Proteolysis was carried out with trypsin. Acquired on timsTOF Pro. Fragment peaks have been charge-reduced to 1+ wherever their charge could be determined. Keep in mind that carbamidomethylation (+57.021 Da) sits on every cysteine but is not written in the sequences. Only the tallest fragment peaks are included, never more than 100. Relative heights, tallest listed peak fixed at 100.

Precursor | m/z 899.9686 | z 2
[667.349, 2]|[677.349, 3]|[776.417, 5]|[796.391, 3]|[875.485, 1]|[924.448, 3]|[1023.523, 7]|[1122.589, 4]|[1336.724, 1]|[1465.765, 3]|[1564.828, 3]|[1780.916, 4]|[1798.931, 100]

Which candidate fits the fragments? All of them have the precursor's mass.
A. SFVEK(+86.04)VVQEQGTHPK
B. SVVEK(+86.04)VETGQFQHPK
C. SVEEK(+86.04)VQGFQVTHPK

Candidate A: SFVEK(+86.04)VVQEQGTHPK. Tally of matched b and y ions: 11 for A, 0 for B and 0 for C.

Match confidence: good
What each peak is: 667.349: y6, 796.391: y7, 924.448: y8, 1023.523: y9, 1122.589: y10, 1336.724: y11, 1465.765: y12, 1564.828: y13, 677.349: b5, 776.417: b6, 875.485: b7, 1798.931: prec